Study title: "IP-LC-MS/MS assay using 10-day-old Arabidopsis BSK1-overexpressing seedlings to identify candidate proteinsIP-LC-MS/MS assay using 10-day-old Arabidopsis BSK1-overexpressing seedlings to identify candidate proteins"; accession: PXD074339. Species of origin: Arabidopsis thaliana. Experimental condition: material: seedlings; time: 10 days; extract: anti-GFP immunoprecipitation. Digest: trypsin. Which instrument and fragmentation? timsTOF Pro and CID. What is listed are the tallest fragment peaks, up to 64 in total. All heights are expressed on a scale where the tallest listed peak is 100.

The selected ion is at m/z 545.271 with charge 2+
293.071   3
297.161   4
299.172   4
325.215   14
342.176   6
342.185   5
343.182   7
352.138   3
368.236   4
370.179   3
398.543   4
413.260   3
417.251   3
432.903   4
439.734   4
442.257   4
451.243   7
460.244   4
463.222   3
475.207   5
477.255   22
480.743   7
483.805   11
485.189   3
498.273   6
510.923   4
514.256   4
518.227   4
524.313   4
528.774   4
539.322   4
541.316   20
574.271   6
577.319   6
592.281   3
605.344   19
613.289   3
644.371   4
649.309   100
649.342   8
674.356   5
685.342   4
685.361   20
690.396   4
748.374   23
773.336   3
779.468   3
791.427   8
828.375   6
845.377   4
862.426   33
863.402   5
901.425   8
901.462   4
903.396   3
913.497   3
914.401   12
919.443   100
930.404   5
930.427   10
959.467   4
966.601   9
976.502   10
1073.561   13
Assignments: 477.255 y4, 592.281 y5, 649.309 y6, 748.374 y7, 862.426 y8, 919.443 y9, 342.176 b3, 498.273 b5, 613.289 b6, 773.336 b7, 574.271 y5-H2O, 845.377 y8-NH3, 901.425 y9-H2O
Best hit: [+57.0215]-IGNVGDC[+57.0215]GLK, probability 85%
Bonds covered: 7 of 9
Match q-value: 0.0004
Stretches of unproven order: G8-K10